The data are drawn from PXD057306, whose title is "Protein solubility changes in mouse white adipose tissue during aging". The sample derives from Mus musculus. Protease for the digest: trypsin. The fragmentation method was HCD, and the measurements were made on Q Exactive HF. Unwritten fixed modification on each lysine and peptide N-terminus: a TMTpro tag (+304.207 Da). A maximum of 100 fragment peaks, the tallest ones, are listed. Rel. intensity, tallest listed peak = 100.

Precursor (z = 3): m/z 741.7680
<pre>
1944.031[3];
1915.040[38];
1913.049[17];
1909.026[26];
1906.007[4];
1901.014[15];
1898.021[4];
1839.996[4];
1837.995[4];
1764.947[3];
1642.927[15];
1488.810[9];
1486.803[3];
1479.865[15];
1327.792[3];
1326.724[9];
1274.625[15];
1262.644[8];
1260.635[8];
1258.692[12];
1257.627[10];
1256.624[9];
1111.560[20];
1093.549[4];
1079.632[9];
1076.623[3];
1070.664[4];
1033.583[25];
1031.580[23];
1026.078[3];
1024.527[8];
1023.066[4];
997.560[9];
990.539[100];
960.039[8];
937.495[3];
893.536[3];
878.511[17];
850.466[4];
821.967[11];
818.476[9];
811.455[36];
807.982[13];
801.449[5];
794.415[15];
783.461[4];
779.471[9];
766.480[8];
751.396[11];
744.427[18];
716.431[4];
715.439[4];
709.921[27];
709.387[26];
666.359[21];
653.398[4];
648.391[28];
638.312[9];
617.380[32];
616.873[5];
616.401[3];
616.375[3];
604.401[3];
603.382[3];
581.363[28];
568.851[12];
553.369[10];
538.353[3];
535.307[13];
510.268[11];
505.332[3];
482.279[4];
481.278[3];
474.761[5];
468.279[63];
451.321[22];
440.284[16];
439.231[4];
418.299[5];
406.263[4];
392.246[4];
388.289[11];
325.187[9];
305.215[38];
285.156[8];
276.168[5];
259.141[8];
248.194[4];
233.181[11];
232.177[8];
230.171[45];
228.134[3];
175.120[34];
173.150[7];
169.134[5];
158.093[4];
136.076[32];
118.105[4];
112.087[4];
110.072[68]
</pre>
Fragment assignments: 175.120 y1, 276.168 y2, 439.231 y3, 510.268 y4, 666.359 y6, 794.415 y7, 990.539 y9, 1479.865 y11, 1642.927 y12, 821.967 y12++, 878.511 y13++, 468.279 b1, 581.363 b2, 744.427 b3, 801.449 b4, 617.380 b5++, 715.439 b7++, 779.471 b8++, 807.982 b9++, 158.093 y1-NH3, 259.141 y2-NH3, 440.284 a1, 553.369 a2, 716.431 a3, 228.134 int GVA, 285.156 int VQG, 325.187 int PVQ, 481.278 int PVQGV, 653.398 int YGK, 766.480 int IYGK, 112.087 immonium R-NH3, 136.076 immonium Y, 305.215 whole tag
Candidate: YIYGKPVQGVAYTR
Reliability: high
Calculated mass: 2222.2709 Da
Mass error: +5.1 ppm
Bond coverage: 12 of 13
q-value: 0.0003
Observed mass: 2222.282 Da
Stretches of unproven order: P6-V7